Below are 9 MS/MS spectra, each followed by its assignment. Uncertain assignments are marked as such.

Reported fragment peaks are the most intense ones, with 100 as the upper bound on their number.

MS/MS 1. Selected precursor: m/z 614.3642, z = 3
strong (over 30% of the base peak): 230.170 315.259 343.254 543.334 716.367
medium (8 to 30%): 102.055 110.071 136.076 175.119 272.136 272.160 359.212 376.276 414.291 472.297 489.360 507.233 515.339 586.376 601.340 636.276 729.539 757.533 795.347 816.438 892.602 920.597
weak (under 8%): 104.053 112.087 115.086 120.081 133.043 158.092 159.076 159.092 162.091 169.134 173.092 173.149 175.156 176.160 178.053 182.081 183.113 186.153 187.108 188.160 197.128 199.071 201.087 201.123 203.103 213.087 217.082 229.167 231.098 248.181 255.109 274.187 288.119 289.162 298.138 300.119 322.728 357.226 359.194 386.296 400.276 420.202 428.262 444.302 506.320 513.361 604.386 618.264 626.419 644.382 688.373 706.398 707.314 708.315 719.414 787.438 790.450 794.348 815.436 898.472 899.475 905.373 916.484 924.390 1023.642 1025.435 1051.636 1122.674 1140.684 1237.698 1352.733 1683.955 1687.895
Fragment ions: 376.276 -> y(1)+ +K[TMT6plex], 489.360 -> y(2)+ +L, 604.386 -> y(3)+ +D, 719.414 -> y(4)+ +N[Deamidated], 790.450 -> y(5)+ +A, 322.728 -> b(2)++ +[TMT6plex]-K[TMT6plex]G, 757.533 -> b(3)+ +L, 920.597 -> b(4)+ +Y, 1051.636 -> b(5)+ +M, 1122.674 -> b(6)+ +A, 1237.698 -> b(7)+ +N[Deamidated], 1352.733 -> b(8)+ +D, 586.376 -> y(3)-H2O+, 729.539 -> a(3)+, 892.602 -> a(4)+, 1023.642 -> a(5)+, 104.053 -> imm M, 136.076 -> imm Y, 230.170 -> tag ion
Putative peptide: [TMT6plex]-K[TMT6plex]GLYMAN[Deamidated]DLK[TMT6plex]
ID confidence: 0.90
Modified residues: a TMT 6/10/11-plex tag on the N-terminus, a TMT 6/10/11-plex tag on K1, deamidation on N7 and a TMT 6/10/11-plex tag on K10 | Share of listed intensity explained: 25% | Residues the ladder does not order: K1-G2

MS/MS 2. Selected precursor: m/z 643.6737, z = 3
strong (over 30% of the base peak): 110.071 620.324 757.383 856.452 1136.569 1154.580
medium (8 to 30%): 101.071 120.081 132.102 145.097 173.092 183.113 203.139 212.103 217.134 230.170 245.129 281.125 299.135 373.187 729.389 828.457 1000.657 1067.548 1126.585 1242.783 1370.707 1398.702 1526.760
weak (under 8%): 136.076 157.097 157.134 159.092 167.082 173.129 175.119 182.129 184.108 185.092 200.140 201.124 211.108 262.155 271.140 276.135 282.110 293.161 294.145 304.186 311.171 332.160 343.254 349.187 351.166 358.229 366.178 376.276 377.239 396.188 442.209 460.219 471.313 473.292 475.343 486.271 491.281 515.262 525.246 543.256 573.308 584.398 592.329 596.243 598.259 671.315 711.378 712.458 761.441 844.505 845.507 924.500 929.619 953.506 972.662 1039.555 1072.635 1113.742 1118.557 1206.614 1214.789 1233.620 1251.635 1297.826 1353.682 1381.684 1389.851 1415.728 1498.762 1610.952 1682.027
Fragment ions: 132.102 -> y(1)+ +L, 203.139 -> y(2)+ +A, 304.186 -> y(3)+ +T, 377.239 -> b(1)+ +[TMT6plex]-F, 491.281 -> b(3)+ +GG, 620.324 -> b(4)+ +E, 757.383 -> b(5)+ +H, 856.452 -> b(6)+ +V, 953.506 -> b(7)+ +P, 1067.548 -> b(8)+ +N, 1154.580 -> b(9)+ +S, 1251.635 -> b(10)+ +P, 1398.702 -> b(11)+ +F, 1526.760 -> b(12)+ +Q, 1136.569 -> b(9)-H2O+, 1233.620 -> b(10)-H2O+, 1381.684 -> b(11)-NH3+, 592.329 -> a(4)+, 729.389 -> a(5)+, 828.457 -> a(6)+, 1039.555 -> a(8)+, 1126.585 -> a(9)+, 1370.707 -> a(11)+, 1498.762 -> a(12)+, 145.097 -> internal TA-CO, 157.097 -> internal SP-CO, 167.082 -> internal SP-H2O, 173.092 -> internal TA, 173.129 -> internal VT-CO, 183.113 -> internal VT-H2O, 184.108 -> internal PN-CO, 185.092 -> internal SP, 201.124 -> internal VT, 212.103 -> internal PN, 217.134 -> internal PF-CO, 245.129 -> internal PF, 276.135 -> internal FQ, 281.125 -> internal PNS-H2O, 299.135 -> internal PNS, 311.171 -> internal VPN, 332.160 -> internal SPF, 366.178 -> internal EHV, 373.187 -> internal PFQ, 396.188 -> internal PNSP, 460.219 -> internal SPFQ, 543.256 -> internal PNSPF, 573.308 -> internal PFQVT, 671.315 -> internal PNSPFQ, 101.071 -> imm Q, 110.071 -> imm H, 120.081 -> imm F, 230.170 -> tag ion
Putative peptide: [TMT6plex]-FGGEHVPNSPFQVTAL
ID confidence: 0.99
Modified residues: a TMT 6/10/11-plex tag on the N-terminus | Share of listed intensity explained: 81% | Residues the ladder does not order: none

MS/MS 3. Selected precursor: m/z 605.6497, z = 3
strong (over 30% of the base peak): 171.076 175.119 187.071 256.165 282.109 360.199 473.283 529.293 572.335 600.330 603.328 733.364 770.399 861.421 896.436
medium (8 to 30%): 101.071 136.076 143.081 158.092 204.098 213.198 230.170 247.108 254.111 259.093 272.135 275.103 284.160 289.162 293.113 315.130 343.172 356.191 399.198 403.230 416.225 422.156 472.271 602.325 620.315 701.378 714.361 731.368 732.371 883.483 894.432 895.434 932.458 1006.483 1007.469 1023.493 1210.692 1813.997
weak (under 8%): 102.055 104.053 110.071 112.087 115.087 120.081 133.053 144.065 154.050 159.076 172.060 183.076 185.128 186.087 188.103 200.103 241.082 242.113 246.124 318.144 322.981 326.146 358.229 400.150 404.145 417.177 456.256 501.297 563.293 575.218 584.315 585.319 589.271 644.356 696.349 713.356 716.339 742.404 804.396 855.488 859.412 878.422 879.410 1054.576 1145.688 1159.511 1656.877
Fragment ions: 175.119 -> y(1)+ +R, 416.225 -> y(4)+ +P[Oxidation]GA, 563.293 -> y(5)+ +F, 620.315 -> y(6)+ +G, 733.364 -> y(7)+ +P[Oxidation], 804.396 -> y(8)+ +A, 861.421 -> y(9)+ +G, 932.458 -> y(10)+ +A, 358.229 -> b(2)+ +[TMT6plex]-GA, 472.271 -> b(3)+ +N, 529.293 -> b(4)+ +G, 600.330 -> b(5)+ +A, 770.399 -> b(7)+ +P[Oxidation]G, 883.483 -> b(8)+ +I, 158.092 -> y(1)-NH3+, 399.198 -> y(4)-NH3+, 200.103 -> y(4)-NH3++, 716.339 -> y(7)-NH3+, 696.349 -> b(6)-NH3+, 501.297 -> a(4)+, 572.335 -> a(5)+, 742.404 -> a(7)+, 855.488 -> a(8)+, 242.113 -> internal GAP[Oxidation], 284.160 -> internal P[Oxidation]GI, 318.144 -> internal P[Oxidation]GF, 112.087 -> imm R-NH3, 120.081 -> imm F, 230.170 -> tag ion
Putative peptide: [TMT6plex]-GANGAP[Oxidation]GIAGAP[Oxidation]GFP[Oxidation]GAR
ID confidence: 0.75
Next best: none of these [0.25]

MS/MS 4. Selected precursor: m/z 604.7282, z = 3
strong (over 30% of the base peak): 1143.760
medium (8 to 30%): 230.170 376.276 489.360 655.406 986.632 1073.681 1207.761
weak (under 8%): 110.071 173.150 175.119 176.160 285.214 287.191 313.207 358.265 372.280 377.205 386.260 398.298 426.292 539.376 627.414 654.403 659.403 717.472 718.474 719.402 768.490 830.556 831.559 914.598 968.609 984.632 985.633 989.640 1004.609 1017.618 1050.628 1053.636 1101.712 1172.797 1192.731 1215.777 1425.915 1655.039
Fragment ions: 175.119 -> y(1)+ +R, 1215.777 -> y(8)+, 1425.915 -> y(10)+ +PI, 287.191 -> b(1)+ +[TMT6plex]-G, 386.260 -> b(2)+ +V, 358.265 -> a(2)+, 230.170 -> tag ion
Putative peptide: [TMT6plex]-GVPIPNK[TMT6plex]VIFIR isolated at M+1
ID confidence: 0.60
Next best: none of these [0.40]

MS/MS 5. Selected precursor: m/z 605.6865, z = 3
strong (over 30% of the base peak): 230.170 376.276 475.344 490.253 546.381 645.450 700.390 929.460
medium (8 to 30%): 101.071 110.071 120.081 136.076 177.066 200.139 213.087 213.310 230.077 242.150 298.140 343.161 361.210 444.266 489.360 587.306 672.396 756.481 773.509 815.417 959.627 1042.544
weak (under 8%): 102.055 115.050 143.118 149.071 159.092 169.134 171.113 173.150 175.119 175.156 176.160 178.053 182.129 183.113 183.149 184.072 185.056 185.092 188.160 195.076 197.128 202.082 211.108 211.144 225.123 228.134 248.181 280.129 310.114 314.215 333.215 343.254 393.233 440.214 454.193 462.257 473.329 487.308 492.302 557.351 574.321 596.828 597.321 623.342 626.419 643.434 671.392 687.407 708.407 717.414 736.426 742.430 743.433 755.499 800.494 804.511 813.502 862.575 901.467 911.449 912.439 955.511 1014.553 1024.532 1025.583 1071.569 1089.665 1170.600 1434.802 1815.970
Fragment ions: 376.276 -> y(1)+ +K[TMT6plex], 475.344 -> y(2)+ +V, 546.381 -> y(3)+ +A, 645.450 -> y(4)+ +V, 773.509 -> y(5)+ +Q, 361.210 -> b(1)+ +[TMT6plex]-M, 490.253 -> b(2)+ +E, 587.306 -> b(3)+ +P, 700.390 -> b(4)+ +L, 815.417 -> b(5)+ +N[Deamidated], 929.460 -> b(6)+ +N, 1042.544 -> b(7)+ +L, 1170.600 -> b(8)+ +Q, 756.481 -> y(5)-NH3+, 911.449 -> b(6)-H2O+, 912.439 -> b(6)-NH3+, 1024.532 -> b(7)-H2O+, 333.215 -> a(1)+, 462.257 -> a(2)+, 672.396 -> a(4)+, 901.467 -> a(6)+, 1014.553 -> a(7)+, 143.118 -> internal VA-CO, 171.113 -> internal VA, 183.149 -> internal PL-CO, 200.139 -> internal NL-CO, 202.082 -> internal N[Deamidated]N-CO, 211.144 -> internal PL, 228.134 -> internal NL, 230.077 -> internal N[Deamidated]N, 242.150 -> internal LQ, 343.161 -> internal LN[Deamidated]N, 440.214 -> internal PLN[Deamidated]N, 101.071 -> imm Q, 102.055 -> imm E, 230.170 -> tag ion
Putative peptide: [TMT6plex]-MEPLN[Deamidated]NLQVAVK[TMT6plex]
ID confidence: 0.98
Modified residues: a TMT 6/10/11-plex tag on the N-terminus, deamidation on N5 and a TMT 6/10/11-plex tag on K12 | Share of listed intensity explained: 72% | Residues the ladder does not order: none

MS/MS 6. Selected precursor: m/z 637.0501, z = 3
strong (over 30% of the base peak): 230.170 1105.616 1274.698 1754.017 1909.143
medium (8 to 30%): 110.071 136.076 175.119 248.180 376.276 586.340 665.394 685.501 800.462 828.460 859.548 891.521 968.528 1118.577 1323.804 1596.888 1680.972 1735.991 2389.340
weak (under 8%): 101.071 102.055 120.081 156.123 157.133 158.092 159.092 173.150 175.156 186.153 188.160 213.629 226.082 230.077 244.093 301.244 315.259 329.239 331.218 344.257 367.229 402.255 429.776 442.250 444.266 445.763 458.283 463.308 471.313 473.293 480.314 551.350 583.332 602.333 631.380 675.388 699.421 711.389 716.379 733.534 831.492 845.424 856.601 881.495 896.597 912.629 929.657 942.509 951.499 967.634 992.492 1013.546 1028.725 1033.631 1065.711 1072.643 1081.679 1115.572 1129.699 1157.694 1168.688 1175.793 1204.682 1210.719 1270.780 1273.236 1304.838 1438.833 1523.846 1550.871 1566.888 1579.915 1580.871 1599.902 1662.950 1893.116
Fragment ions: 376.276 -> y(1)+ +K[TMT6plex], 733.534 -> y(2)+ +K[TMT6plex], 896.597 -> y(3)+ +Y, 967.634 -> y(4)+ +A, 1081.679 -> y(5)+ +N, 1210.719 -> y(6)+ +E, 1323.804 -> y(7)+ +I, 1438.833 -> y(8)+ +D, 1566.888 -> y(9)+ +Q, 471.313 -> b(2)+ +[TMT6plex]-LQ, 586.340 -> b(3)+ +D, 699.421 -> b(4)+ +I, 828.460 -> b(5)+ +E, 942.509 -> b(6)+ +N, 1013.546 -> b(7)+ +A, 315.259 -> a(1)+, 631.380 -> precursor-NH3+++, 1909.143 -> precursor+, 101.071 -> imm Q, 102.055 -> imm E, 136.076 -> imm Y, 230.170 -> tag ion
Putative peptide: [TMT6plex]-LQDIENAYK[TMT6plex]K[TMT6plex]
ID confidence: 0.90
Modified residues: a TMT 6/10/11-plex tag on the N-terminus, a TMT 6/10/11-plex tag on K9 and a TMT 6/10/11-plex tag on K10 | Share of listed intensity explained: 35% | Residues the ladder does not order: none

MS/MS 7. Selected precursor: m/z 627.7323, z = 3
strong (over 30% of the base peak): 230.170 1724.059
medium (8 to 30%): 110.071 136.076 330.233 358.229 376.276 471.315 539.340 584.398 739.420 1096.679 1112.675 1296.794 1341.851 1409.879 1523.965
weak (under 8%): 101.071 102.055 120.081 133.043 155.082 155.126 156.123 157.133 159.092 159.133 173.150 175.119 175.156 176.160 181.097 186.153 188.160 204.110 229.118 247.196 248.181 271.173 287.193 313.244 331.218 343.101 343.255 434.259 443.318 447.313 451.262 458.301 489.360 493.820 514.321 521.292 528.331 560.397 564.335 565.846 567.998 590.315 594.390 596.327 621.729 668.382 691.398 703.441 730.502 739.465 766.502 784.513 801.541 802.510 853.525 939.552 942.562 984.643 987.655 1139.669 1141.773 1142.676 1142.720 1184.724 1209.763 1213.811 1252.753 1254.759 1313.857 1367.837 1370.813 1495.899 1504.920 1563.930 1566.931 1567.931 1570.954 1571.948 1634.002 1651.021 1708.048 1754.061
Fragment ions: 376.276 -> y(1)+ +K[TMT6plex], 539.340 -> y(2)+ +Y, 668.382 -> y(3)+ +E, 739.420 -> y(4)+ +A, 1096.679 -> y(5)+ +K[TMT6plex], 1209.763 -> y(6)+ +L, 1296.794 -> y(7)+ +S, 1409.879 -> y(8)+ +L, 358.229 -> b(1)+ +[TMT6plex]-Q, 471.315 -> b(2)+ +L, 584.398 -> b(3)+ +L, 784.513 -> b(5)+ +SL, 1141.773 -> b(6)+ +K[TMT6plex], 1341.851 -> b(8)+ +AE, 1504.920 -> b(9)+ +Y, 766.502 -> b(5)-H2O+, 330.233 -> a(1)+, 443.318 -> a(2)+, 1313.857 -> a(8)+, 621.729 -> precursor-NH3+++, 101.071 -> imm Q, 102.055 -> imm E, 136.076 -> imm Y, 230.170 -> tag ion
Putative peptide: [TMT6plex]-QLLSLK[TMT6plex]AEYK[TMT6plex] isolated at M+1
ID confidence: 0.99
Modified residues: a TMT 6/10/11-plex tag on the N-terminus, a TMT 6/10/11-plex tag on K6 and a TMT 6/10/11-plex tag on K10 | Share of listed intensity explained: 41% | Residues the ladder does not order: none

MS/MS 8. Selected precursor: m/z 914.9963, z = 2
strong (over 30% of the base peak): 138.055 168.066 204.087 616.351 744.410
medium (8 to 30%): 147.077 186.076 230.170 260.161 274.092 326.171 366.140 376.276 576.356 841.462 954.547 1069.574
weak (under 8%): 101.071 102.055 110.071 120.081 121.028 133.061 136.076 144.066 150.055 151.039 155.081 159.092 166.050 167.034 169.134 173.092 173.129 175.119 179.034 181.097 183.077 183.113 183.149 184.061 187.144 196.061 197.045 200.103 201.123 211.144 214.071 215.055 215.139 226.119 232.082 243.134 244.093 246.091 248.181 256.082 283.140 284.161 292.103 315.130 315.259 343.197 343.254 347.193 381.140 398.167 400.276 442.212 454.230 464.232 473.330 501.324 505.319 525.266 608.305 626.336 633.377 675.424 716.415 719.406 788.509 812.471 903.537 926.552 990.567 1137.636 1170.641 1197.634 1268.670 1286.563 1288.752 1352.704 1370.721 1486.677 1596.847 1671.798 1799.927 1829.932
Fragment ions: 147.077 -> y(1)+ +Q, 260.161 -> y(2)+ +L, 347.193 -> y(3)+ +S, 343.254 -> b(1)+ +[TMT6plex]-L, 400.276 -> b(2)+ +G, 501.324 -> b(3)+ +T, 616.351 -> b(4)+ +D, 744.410 -> b(5)+ +Q, 841.462 -> b(6)+ +P, 954.547 -> b(7)+ +L, 1069.574 -> b(8)+ +D, 1197.634 -> b(9)+ +Q, 1268.670 -> b(10)+ +A, 243.134 -> y(2)-NH3+, 315.259 -> a(1)+, 473.330 -> a(3)+, 716.415 -> a(5)+, 926.552 -> a(7)+, 315.130 -> internal DQA, 326.171 -> internal PLD, 454.230 -> internal DQPL, 525.266 -> internal PLDQA, 101.071 -> imm Q, 230.170 -> tag ion
Putative peptide: [TMT6plex]-LGTDQPLDQATISLQ
ID confidence: 0.99
Modified residues: a TMT 6/10/11-plex tag on the N-terminus | Share of listed intensity explained: 37% | Residues the ladder does not order: T11-I12

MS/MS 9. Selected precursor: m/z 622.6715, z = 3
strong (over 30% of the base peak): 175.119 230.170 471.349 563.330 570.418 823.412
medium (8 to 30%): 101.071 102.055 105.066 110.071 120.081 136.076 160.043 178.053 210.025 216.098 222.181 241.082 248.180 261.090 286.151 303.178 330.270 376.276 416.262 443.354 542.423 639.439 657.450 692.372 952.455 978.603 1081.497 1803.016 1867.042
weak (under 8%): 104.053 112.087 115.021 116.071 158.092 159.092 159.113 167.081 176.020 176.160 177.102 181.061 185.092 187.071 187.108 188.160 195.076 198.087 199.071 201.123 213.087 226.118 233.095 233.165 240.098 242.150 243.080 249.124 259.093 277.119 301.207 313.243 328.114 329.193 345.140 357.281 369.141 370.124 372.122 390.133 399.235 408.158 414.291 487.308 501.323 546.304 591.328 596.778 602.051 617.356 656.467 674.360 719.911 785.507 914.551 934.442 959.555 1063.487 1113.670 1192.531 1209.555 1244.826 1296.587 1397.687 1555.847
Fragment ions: 175.119 -> y(1)+ +R, 303.178 -> y(2)+ +Q, 416.262 -> y(3)+ +I, 563.330 -> y(4)+ +F, 692.372 -> y(5)+ +E, 823.412 -> y(6)+ +M, 952.455 -> y(7)+ +E, 1081.497 -> y(8)+ +E, 1209.555 -> y(9)+ +Q, 1296.587 -> y(10)+ +S, 471.349 -> b(2)+ +K[TMT6plex]L, 570.418 -> b(3)+ +V, 657.450 -> b(4)+ +S, 785.507 -> b(5)+ +Q, 914.551 -> b(6)+ +E, 158.092 -> y(1)-NH3+, 286.151 -> y(2)-NH3+, 399.235 -> y(3)-NH3+, 546.304 -> y(4)-NH3+, 674.360 -> y(5)-H2O+, 934.442 -> y(7)-H2O+, 1063.487 -> y(8)-H2O+, 1192.531 -> y(9)-NH3+, 639.439 -> b(4)-H2O+, 330.270 -> a(1)+, 443.354 -> a(2)+, 542.423 -> a(3)+, 159.113 -> internal VS-CO, 187.108 -> internal VS, 198.087 -> internal SQ-H2O, 216.098 -> internal SQ, 233.095 -> internal EM-CO, 241.082 -> internal EE-H2O, 242.150 -> internal IQ, 243.080 -> internal EM-H2O, 249.124 -> internal EF-CO, 259.093 -> internal EE, 261.090 -> internal EM, 277.119 -> internal EF, 345.140 -> internal SQE, 372.122 -> internal EEM-H2O, 390.133 -> internal EEM, 408.158 -> internal MEF, 101.071 -> imm Q, 102.055 -> imm E, 104.053 -> imm M, 112.087 -> imm R-NH3, 120.081 -> imm F, 230.170 -> tag ion
Putative peptide: K[TMT6plex]LVSQEEMEFIQR
ID confidence: 0.95
Modified residues: a TMT 6/10/11-plex tag on K1 | Share of listed intensity explained: 71% | Residues the ladder does not order: K1-L2

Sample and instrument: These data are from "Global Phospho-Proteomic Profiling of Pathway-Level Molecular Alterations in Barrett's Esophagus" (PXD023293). The sample comes from Homo sapiens. Proteins were cut into peptides with trypsin. Mass spectrometer used: Q Exactive HF-X. Multiply charged fragments may be listed at their singly charged m/z, since the data were charge-deconvoluted.